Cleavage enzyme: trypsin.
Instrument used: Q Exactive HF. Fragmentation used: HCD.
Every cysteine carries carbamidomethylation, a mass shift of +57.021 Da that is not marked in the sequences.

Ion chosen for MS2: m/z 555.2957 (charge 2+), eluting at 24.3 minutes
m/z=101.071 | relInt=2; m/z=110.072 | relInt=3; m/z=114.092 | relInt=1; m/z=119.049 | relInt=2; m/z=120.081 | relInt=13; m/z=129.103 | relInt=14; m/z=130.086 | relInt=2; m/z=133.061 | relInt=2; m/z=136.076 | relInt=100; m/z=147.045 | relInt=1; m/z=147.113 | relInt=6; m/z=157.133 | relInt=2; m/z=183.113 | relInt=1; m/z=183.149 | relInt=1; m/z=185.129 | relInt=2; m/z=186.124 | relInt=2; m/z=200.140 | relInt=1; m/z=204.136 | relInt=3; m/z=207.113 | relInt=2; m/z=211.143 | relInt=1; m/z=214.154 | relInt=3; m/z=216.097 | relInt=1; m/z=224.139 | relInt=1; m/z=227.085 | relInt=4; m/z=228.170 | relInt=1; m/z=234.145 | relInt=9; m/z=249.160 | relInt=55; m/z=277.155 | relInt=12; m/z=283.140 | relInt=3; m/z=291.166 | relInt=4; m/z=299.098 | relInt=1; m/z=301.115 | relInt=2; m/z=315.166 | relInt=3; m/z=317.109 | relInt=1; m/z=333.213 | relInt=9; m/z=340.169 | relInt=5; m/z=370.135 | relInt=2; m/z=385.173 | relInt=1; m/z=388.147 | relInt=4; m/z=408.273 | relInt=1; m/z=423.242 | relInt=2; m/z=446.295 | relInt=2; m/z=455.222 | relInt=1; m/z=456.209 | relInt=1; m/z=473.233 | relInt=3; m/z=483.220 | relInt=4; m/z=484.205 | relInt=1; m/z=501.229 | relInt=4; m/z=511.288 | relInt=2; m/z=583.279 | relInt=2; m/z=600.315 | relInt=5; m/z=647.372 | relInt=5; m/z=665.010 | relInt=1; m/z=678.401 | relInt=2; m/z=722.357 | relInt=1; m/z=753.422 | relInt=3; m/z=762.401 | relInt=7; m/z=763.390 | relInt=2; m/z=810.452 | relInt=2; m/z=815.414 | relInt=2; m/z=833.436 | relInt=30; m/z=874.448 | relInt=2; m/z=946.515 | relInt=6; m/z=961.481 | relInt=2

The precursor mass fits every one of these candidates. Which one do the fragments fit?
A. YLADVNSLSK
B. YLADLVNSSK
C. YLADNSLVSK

Answer: C, YLADNSLVSK. b and y ions matched to peaks: 7 for A, 7 for B and 9 for C.

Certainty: 0.99
Fragment annotation: 129.103 [y1-18] | 130.086 [y1-17] | 136.076 [Y immonium] | 147.113 [y1] | 157.133 [internal-LA-28] | 185.129 [internal-LA] | 234.145 [y2] | 249.160 [a2] | 277.155 [b2] | 299.098 [internal-DNS-18] | 301.115 [internal-ADN] | 315.166 [internal-NSL] | 317.109 [internal-DNS] | 333.213 [y3] | 388.147 [internal-ADNS] | 446.295 [y4] | 647.372 [y6] | 762.401 [y7] | 833.436 [y8] | 946.515 [y9]